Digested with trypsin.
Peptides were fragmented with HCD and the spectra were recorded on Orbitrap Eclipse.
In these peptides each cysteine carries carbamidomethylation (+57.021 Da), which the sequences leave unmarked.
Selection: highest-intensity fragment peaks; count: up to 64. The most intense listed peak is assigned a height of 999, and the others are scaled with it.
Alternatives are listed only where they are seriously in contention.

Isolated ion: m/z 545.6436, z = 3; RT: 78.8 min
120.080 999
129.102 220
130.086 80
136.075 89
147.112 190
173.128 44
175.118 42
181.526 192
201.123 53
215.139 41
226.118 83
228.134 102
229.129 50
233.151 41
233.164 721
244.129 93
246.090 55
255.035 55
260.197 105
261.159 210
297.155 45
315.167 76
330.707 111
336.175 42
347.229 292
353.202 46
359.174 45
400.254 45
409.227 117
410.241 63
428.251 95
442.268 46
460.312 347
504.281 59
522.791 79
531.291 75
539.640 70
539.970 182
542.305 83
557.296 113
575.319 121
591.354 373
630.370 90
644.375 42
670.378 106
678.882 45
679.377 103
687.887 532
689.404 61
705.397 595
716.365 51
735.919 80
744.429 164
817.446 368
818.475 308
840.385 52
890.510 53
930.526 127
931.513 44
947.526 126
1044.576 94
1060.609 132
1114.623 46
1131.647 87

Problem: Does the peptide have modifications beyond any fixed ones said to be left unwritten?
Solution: Negative.

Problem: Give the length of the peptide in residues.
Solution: The peptide has 14 residues.

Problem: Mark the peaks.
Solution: 120.08 is Imm-F | 233.16 is a2+ | 705.40 is y6+ | 687.89 is y12++ | 591.35 is y5+ | 817.45 is b7+ | 460.31 is y4+ | 818.48 is y7+ | 347.23 is y3+ | 129.10 is y1-H2O+ | 261.16 is b2+ | 147.11 is y1+ | 539.97 is parent-NH3+++ | 744.43 is y13++ | 1060.61 is y9+ | 930.53 is b8+ | 947.53 is y8+ | 575.32 is b5+ | 409.23 is b7++ | 260.20 is y2+ | 679.38 is y12-NH3++ | 228.13 is internal LN | 428.25 is internal LDKA | 1044.58 is b9+ | 244.13 is b4-NH3++ | 630.37 is y11++ | 1131.65 is y10+ | 130.09 is y1-NH3+ | 522.79 is b9++ | 315.17 is internal DKA | 539.64 is parent-H2O+++ | 504.28 is b4+ | 246.09 is internal NM | 201.12 is internal LS | 353.20 is y6++ | 442.27 is internal KALE | 1114.62 is y10-NH3+ | 678.88 is y12-H2O++ | 359.17 is internal LNM | 173.13 is internal LS-CO

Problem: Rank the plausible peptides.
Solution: FLDKALELNMLSLK
Certainty: very strong, 99%
Competing matches: none close

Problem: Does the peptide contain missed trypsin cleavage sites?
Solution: The chain stayed uncut after K4, which makes 1.

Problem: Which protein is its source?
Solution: Phosphoserine aminotransferase (PSAT1, Q9Y617), residues 320 to 333.

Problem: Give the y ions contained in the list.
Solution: y1, y2, y3, y4, y5, y6, y7, y8, y9, y10, y11, y12 and y13.